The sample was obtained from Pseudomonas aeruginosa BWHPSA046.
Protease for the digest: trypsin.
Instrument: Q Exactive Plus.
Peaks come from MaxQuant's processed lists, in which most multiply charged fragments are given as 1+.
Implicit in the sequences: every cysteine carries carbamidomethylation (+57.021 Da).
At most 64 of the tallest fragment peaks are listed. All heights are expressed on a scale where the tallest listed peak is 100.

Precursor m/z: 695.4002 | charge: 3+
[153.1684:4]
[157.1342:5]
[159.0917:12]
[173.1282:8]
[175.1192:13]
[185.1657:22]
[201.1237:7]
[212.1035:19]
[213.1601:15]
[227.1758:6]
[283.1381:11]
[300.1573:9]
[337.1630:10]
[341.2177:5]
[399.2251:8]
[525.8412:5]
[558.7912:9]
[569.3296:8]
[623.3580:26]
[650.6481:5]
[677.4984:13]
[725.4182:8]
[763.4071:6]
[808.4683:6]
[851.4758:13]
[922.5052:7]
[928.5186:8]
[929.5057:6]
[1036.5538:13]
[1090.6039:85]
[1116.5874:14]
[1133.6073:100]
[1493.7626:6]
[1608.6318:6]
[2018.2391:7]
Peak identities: y1 +R at 175.1192; y5 at 623.3580; y7 +GK(+43.01) at 851.4758; y8 +A at 922.5052; y9 +N at 1036.5538; y10 +P at 1133.6073; b2 +VL at 213.1601; b4 +AD at 399.2251; y10-NH3 at 1116.5874; y10-NH3(2+) at 558.7912; a2 at 185.1657; int(PN) at 212.1035; int(LL) at 227.1758; int(PNA) at 283.1381; int(LAD) at 300.1573; int(GLLG) at 341.2177
Interpretation: VLADVGLLGLPNAGK(+43.01)STFIR
ID confidence: low
Neutral mass: 2083.179 Da